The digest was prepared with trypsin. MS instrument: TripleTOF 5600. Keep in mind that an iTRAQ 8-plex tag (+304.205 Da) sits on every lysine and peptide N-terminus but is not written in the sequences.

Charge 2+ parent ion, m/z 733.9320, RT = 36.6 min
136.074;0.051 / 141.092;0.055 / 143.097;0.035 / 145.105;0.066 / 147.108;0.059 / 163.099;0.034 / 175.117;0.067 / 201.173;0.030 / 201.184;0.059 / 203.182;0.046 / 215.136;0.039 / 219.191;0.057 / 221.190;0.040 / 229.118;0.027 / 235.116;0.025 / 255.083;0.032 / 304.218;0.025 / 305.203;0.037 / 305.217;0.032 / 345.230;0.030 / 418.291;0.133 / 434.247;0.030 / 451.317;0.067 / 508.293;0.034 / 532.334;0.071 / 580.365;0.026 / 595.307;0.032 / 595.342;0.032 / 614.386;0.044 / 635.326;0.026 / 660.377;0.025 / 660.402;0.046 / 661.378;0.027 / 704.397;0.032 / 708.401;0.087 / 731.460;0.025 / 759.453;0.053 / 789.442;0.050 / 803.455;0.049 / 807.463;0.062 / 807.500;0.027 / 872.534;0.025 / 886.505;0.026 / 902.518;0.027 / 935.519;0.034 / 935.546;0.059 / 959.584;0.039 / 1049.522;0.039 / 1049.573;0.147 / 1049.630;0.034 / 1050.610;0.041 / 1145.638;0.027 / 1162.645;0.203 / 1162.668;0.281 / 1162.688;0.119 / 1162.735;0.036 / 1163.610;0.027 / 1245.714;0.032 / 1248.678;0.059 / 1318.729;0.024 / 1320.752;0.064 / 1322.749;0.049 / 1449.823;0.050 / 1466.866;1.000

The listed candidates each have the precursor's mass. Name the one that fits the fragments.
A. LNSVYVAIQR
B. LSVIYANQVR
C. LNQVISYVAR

C, i.e. LNQVISYVAR. Matching b and y ions: 5 for A, 3 for B and 13 for C.

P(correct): 0.99
Ions assigned:
136.074: imm. Y
175.117: y1
345.230: y3
418.291: b1
508.293: y4
532.334: b2
595.307: y5
660.402: b3
708.401: y6
731.460: a4
759.453: b4
789.442: y7-H2O
807.463: y7
872.534: b5
935.519: y8
959.584: b6
1049.573: y9